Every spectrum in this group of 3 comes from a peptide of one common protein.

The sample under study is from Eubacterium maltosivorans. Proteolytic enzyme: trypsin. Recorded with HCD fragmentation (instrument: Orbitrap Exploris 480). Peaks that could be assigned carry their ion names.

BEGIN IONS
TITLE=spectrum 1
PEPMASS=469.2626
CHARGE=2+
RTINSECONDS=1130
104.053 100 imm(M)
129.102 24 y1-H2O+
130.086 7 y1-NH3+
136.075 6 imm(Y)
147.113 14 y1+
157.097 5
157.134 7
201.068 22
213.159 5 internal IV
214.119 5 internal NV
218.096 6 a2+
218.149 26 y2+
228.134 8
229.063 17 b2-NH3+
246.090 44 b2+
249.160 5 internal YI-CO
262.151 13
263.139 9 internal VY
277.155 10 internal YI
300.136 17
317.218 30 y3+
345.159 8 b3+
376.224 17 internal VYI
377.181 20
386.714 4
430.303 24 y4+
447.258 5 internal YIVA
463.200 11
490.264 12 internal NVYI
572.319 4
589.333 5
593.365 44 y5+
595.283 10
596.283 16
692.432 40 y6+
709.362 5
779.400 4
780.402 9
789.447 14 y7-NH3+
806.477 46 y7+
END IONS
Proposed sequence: MNVYIVAK
Conf.: confident
Runners-up: none found
Likely co-fragmented peptide: GVAIAFDSR, charge 2, m/z 468.25; its peaks: 157.097 (b2+) | 228.134 (b3+) | 262.151 (y2+) | 377.181 (y3+) | 595.283 (y5+) | 779.400 (y7+)

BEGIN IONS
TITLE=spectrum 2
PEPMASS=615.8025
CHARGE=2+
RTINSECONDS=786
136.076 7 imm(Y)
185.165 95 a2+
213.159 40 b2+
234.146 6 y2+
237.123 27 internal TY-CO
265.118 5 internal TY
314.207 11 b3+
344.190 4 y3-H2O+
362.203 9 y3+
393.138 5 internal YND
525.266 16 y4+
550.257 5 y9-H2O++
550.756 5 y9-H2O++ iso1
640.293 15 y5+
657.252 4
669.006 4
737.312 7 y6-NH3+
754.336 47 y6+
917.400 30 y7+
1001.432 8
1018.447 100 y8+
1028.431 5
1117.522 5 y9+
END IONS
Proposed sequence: LVTYNDYQSK
Conf.: confident
Runners-up: none found

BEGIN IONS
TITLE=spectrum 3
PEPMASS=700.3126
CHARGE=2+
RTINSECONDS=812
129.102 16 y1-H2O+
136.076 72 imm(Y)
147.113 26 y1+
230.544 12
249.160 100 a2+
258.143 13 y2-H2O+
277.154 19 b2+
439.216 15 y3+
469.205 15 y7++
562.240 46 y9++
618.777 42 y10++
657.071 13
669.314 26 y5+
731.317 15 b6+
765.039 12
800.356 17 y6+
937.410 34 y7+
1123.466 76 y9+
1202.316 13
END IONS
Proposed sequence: YIGEHMTEYEK
Conf.: confident
Runners-up: none found

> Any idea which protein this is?
Phosphoglucomutase (CPZ25_010905, A0A4P9C8Q9).

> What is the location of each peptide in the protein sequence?
MNVYIVAK (59-66), YIGEHMTEYEK (375-385), LVTYNDYQSK (485-494).

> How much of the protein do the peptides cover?
Out of 567 residues, 29; that is 5%.